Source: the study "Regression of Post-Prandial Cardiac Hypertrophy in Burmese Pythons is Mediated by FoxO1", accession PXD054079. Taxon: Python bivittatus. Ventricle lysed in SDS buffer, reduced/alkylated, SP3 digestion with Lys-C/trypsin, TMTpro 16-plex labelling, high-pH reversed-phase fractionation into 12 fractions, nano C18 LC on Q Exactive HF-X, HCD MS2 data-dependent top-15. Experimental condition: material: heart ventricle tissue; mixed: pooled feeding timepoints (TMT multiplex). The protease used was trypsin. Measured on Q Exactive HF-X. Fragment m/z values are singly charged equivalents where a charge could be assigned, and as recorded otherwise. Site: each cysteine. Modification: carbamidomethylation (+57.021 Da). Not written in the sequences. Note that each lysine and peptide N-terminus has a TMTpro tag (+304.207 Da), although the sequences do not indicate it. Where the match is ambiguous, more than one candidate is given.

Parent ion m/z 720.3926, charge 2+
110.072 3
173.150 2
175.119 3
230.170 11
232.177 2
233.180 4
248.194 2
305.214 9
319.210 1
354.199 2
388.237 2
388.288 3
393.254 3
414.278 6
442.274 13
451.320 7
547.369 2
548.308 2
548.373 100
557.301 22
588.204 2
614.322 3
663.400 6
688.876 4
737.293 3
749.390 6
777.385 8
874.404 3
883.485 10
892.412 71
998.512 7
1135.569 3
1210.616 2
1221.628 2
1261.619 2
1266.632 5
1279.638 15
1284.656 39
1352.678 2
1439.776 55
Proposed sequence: HN[Deamidated]GYDPK
Chance of being right: 99%
Mods: deamidation on N2 | Molecular formula: C52[13C]14H100N12[15N]4O19 | Precursor mass error: +0.3 ppm | Share of listed intensity explained: 74% | Backbone bonds with an ion: 6 of 6 | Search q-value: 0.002 | Organism: Python bivittatus | Measured neutral mass: 1438.771 Da | Order not fixed by the main ion series: none
Fragment matches: {"110.072": "immonium H", "305.214": "tag ion", "414.278": "a1", "442.274": "b1", "451.320": "y1", "548.373": "y2", "557.301": "b2", "614.322": "b3", "663.400": "y3", "749.390": "a4", "777.385": "b4", "874.404": "b5-18", "883.485": "y5", "892.412": "b5", "998.512": "y6", "1439.776": "prec"}